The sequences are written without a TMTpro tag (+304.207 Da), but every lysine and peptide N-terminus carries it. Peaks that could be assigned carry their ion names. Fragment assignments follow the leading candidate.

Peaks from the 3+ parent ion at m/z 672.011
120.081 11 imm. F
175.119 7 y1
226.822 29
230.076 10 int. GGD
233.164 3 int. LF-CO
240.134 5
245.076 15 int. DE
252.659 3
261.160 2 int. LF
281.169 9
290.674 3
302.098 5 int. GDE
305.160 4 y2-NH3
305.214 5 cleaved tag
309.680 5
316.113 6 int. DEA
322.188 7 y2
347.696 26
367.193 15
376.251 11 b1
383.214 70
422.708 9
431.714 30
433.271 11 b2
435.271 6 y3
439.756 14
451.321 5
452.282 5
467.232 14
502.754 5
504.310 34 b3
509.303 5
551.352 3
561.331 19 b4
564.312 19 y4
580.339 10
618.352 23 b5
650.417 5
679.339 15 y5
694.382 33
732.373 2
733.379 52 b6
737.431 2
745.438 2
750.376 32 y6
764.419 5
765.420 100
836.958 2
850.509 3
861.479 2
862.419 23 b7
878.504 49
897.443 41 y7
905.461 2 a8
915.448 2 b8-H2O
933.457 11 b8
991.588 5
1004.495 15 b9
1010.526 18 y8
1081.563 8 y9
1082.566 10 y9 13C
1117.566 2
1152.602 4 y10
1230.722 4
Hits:
1. AGAGGDEAALFADELFR	near certain, 99%
Calculated monoisotopic mass: 2013.0128 Da
Explained intensity: 47%
Bond coverage: 16 of 16
Protein: Peptide chain release factor 1 (prfA, Q6MRK9)
Protein positions: 116-132
Species: Bdellovibrio bacteriovorus
Measured neutral mass: 2013.011 Da

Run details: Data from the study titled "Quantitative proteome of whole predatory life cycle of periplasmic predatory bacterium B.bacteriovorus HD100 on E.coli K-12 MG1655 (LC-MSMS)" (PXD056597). The sample comes from Bdellovibrio bacteriovorus HD100. Digestion: trypsin. Mass spectrometer: Orbitrap Fusion Lumos.